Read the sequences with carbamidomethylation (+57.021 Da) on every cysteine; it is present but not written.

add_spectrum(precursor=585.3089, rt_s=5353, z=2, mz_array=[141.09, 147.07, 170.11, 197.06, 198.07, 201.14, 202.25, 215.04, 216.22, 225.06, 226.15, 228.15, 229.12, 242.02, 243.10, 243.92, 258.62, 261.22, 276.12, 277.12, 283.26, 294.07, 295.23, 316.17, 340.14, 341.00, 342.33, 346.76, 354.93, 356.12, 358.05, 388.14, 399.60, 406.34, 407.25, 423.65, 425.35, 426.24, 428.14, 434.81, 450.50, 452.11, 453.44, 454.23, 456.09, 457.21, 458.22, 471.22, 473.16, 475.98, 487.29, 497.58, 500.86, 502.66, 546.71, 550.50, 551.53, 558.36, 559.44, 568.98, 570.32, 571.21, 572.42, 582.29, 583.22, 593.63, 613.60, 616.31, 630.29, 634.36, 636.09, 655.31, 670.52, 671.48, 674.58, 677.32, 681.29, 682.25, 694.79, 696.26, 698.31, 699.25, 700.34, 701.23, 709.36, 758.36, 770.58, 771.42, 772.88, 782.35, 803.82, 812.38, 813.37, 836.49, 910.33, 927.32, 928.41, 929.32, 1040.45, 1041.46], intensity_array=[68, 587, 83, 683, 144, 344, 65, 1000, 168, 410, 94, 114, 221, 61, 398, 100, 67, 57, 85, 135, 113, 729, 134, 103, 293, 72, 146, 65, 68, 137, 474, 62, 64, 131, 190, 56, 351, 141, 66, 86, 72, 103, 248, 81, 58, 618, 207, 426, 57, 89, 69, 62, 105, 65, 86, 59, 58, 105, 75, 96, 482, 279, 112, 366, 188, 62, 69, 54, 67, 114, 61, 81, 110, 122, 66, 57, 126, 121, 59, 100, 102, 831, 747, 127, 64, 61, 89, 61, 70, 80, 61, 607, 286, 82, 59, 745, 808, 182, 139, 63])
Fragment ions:
147.07,y_1
294.07,y_2
457.21,y_3
570.32,y_4
699.25,y_5
812.38,y_6
927.32,y_7
1040.45,y_8
243.10,b_2
358.05,b_3
471.22,b_4
276.12,y_2-H2O
277.12,y_2-NH3
681.29,y_5-H2O
910.33,y_7-NH3
225.06,b_2-H2O
340.14,b_3-H2O
215.04,a_2
458.22,y_3 iso1
813.37,y_6 iso1
1041.46,y_8 iso1
Assignment: ELDLELYFK
How sure: firm
Chemical formula: C56H84N10O17 | Calculated monoisotopic mass: 1168.6016 Da | Precursor error: +1.4 ppm | Explained intensity: 46% | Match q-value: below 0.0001 | Observed mass: 1168.603 Da

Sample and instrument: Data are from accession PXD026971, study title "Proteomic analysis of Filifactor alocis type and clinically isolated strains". The analysed material came from Filifactor alocis. Sample details: material: cells; medium: fastidious anaerobe agar; time: 3 days; extract: tryptic digest (PreOmics iST). The protease used was trypsin. Fragmentation by HCD; spectra measured on Orbitrap Fusion. MS2 resolution: low (0.5 m/z tolerance).